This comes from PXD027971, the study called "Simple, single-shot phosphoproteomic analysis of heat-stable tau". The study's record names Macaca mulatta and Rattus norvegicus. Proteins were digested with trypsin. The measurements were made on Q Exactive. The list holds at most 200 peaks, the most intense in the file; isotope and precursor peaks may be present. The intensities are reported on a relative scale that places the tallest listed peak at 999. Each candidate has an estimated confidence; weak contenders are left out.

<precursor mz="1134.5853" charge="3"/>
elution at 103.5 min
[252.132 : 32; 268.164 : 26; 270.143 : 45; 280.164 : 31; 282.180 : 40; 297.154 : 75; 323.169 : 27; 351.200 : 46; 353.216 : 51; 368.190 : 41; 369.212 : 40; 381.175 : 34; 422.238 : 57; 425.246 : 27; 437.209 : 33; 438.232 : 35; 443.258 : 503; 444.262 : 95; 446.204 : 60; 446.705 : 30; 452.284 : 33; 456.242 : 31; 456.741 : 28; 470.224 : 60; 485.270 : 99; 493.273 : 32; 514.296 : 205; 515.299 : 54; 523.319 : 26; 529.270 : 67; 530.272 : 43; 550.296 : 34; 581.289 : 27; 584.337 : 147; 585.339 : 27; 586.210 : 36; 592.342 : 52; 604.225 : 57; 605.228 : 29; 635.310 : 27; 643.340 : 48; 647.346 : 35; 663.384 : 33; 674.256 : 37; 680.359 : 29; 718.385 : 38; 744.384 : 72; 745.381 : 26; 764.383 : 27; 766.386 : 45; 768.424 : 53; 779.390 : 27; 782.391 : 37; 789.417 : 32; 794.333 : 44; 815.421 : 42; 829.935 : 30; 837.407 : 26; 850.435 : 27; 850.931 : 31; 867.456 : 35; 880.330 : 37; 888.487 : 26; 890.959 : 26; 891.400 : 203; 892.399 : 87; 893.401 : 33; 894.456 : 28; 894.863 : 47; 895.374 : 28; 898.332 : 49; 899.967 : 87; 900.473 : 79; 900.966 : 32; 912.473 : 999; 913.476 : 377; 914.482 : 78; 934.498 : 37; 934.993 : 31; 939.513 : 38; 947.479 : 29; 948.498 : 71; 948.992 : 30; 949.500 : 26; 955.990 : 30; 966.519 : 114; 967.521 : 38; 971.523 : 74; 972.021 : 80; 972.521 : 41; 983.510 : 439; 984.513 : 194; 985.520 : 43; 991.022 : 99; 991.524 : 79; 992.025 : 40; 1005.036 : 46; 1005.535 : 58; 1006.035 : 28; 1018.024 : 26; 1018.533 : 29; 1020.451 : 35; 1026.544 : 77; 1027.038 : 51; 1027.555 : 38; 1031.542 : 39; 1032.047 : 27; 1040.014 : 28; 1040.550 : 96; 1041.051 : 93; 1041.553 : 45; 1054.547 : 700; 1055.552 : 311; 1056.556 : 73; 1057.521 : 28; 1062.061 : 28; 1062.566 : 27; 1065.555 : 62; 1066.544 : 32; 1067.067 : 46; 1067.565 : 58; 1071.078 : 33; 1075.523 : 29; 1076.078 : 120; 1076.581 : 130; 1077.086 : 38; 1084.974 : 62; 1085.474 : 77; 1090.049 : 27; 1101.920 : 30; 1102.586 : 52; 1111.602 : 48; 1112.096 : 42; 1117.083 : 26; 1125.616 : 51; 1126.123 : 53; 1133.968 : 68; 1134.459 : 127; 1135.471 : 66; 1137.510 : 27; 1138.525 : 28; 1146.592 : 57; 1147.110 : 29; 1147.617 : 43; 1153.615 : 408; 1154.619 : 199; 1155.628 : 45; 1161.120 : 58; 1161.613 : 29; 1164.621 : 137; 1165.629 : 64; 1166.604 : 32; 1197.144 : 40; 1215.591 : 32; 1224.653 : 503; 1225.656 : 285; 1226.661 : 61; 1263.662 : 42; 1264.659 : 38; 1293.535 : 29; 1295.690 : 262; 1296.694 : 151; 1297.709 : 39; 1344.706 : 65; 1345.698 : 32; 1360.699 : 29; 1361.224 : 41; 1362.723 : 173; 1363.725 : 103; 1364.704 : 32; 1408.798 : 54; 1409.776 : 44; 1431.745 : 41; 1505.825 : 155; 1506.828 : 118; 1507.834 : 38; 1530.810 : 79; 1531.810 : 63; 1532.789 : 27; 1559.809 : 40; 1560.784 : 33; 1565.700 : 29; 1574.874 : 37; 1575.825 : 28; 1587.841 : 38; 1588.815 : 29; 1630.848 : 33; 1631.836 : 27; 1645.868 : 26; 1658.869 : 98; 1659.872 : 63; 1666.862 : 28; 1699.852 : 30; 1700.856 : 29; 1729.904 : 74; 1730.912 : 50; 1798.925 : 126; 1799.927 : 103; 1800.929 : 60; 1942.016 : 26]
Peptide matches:
1. VPATSKPSPTPTPTPAGAAS(+79.97)PLAAVAAPATEAPQAK (99%)
Mods: phosphorylation on S20
Theoretical neutral mass: 3400.7280 Da
Error: +1.8 ppm
Protein: Neural cell adhesion molecule 1 (Ncam1, A0A8I6ACD2)
Taxon: Rattus norvegicus
Measured neutral mass: 3400.734 Da
Order not fixed by the main ion series: V1-A3, P7-S8, P9-T10, P11-T12, P13-T14, P15-A16, P21-L22, P33-K36
Ion assignments: 252.132 internal PAT-H2O, 268.164 b3, 270.143 internal PAT, 282.180 internal PLA, 297.154 internal APQ, 351.200 b4-H2O, 353.216 internal PLAA, 368.190 internal APQA, 369.212 b4, 425.246 y4-H2O, 438.232 b5-H2O, 443.258 y4, 444.262 y4+i, 452.284 internal PLAAV, 456.242 b5, 470.224 internal PATEA, 485.270 internal PATSK, 514.296 y5, 515.299 y5+i, 523.319 internal PLAAVA, 581.289 internal PSPTPT, 584.337 b6, 585.339 b6+i, 643.340 y6, 663.384 b7-H2O, 744.384 y7, 745.381 y7+i, 768.424 b8, 815.421 y8, 829.935 b18(2+), 894.456 y9-H2O, 899.967 b20-H3PO4(2+), 900.473 b20-H3PO4(2+)+i, 912.473 y9, 913.476 y9+i, 914.482 y9+2i, 966.519 b10, 967.521 b10+i, 971.523 y22-H3PO4(2+), 972.021 y22-H3PO4(2+)+i, 972.521 y22-H3PO4(2+)+2i, 983.510 y10, 984.513 y10+i, 985.520 y10+2i, 1005.036 b22-H3PO4(2+), 1005.535 b22-H3PO4(2+)+i, 1006.035 b22-H3PO4(2+)+2i, 1040.550 b23-H3PO4(2+), 1041.051 b23-H3PO4(2+)+i, 1041.553 b23-H3PO4(2+)+2i, 1054.547 y11, 1055.552 y11+i, 1056.556 y11+2i, 1076.078 b24-H3PO4(2+), 1076.581 b24-H3PO4(2+)+i, 1077.086 b24-H3PO4(2+)+2i, 1101.920 prec-H3PO4(3+), 1153.615 y12, 1154.619 y12+i, 1155.628 y12+2i, 1161.120 b26-H3PO4(2+), 1161.613 b26-H3PO4(2+)+i, 1164.621 b12, 1165.629 b12+i, 1224.653 y13, 1225.656 y13+i, 1226.661 y13+2i, 1295.690 y14, 1296.694 y14+i, 1297.709 y14+2i, 1344.706 b14-H2O, 1345.698 b14-H2O+i, 1360.699 y30-H3PO4(2+), 1362.723 b14, 1363.725 b14+i, 1505.825 y16, 1506.828 y16+i, 1507.834 y16+2i, 1530.810 b16, 1531.810 b16+i, 1587.841 b17, 1658.869 b18, 1659.872 b18+i, 1729.904 b19, 1730.912 b19+i, 1798.925 b20-H3PO4, 1799.927 b20-H3PO4+i, 1800.929 b20-H3PO4+2i, 1942.016 y22-H3PO4